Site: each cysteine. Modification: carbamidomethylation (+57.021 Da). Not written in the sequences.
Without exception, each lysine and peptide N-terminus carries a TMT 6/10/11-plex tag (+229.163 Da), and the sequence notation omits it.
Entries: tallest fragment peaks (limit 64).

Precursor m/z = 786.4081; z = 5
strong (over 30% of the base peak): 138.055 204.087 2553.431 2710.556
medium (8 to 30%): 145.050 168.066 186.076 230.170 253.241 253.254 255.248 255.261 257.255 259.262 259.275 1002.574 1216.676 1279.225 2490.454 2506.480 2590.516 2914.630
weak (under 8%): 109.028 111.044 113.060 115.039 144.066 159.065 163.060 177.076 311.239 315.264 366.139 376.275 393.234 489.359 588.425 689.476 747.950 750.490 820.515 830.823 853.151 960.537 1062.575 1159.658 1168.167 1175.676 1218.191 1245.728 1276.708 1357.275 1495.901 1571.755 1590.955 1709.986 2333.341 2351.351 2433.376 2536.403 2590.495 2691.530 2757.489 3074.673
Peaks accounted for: nothing assigned
Likeliest peptide: not identified
Measured neutral mass: 3927.004 Da

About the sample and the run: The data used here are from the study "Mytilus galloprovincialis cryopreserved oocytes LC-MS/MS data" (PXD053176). Material from Mytilus galloprovincialis was analysed. Sample details: material: oocytes; multiplexed conditions: seawater control, DMSO 1.5 M, ethylene glycol 1.5 M, each cryoprotectant with flash freezing or monitored slow freezing; fraction: 6. The digesting enzyme was trypsin. Instrument: LTQ Orbitrap Elite.